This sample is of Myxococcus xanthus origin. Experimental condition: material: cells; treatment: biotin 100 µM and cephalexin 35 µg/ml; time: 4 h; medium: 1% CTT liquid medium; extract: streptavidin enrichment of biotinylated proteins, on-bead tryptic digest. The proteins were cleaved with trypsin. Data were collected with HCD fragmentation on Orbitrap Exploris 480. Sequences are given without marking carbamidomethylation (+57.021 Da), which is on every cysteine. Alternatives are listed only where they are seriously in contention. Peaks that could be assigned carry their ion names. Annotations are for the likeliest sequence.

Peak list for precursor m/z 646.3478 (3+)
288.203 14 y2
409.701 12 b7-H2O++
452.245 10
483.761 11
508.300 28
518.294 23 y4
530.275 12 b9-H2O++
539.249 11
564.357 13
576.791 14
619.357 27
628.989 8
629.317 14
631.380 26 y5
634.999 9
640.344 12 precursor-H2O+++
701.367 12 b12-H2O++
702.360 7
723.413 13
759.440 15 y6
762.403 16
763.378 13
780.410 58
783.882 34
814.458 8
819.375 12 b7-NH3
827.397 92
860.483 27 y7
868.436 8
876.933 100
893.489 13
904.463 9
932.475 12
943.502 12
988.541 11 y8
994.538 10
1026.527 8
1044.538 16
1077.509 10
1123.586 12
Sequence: QWVLHDGIQTQLTELR (prob. 90%)
PTMs: none; Calculated mass: 1936.0167 Da; Share of listed intensity explained: 23%; Taxon: Myxococcus xanthus; Order taken from the database: Q1-I8, T13-E14, L15-R16